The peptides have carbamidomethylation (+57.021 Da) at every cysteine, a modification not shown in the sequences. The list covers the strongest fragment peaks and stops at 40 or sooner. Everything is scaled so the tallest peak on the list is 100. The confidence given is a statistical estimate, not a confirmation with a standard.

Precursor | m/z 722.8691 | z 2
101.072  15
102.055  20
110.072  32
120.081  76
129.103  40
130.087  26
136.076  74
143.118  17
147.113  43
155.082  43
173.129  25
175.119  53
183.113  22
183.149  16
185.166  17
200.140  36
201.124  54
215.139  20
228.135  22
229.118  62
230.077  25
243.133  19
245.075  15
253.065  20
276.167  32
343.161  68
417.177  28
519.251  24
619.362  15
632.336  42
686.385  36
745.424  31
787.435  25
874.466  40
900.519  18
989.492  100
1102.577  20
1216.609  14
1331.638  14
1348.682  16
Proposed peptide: IN[+0.9840]NIDEILNETR [0.98]
Molecular formula: C60H101N17O24
Precursor mass error: +2.2 ppm
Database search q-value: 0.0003
From protein: Laminin subunit beta-1 (lam-1, O44565)
Position in protein: 1561-1572
Species: Caenorhabditis elegans
Observed mass: 1443.724 Da
Annotated peaks:
mz,ion
989.492,y8
343.161,b3
229.118,b2
201.124,a2
175.119,y1
632.336,y5
874.466,y7
200.140,internal-NI-CO
276.167,y2
745.424,y6
230.077,internal-N[+0.9840]N
519.251,y4
228.135,internal-NI
215.139,internal-EI-CO
1102.577,y9
102.055,imm. E
243.133,internal-EI
245.075,internal-DE
1216.609,y10
1331.638,y11

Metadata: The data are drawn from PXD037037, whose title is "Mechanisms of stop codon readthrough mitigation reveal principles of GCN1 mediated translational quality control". The study's record names Caenorhabditis elegans and Homo sapiens. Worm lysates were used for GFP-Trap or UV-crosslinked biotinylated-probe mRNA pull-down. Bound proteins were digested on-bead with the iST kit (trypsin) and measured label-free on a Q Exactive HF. Proteolysis: trypsin. Acquisition: HCD on Q Exactive HF.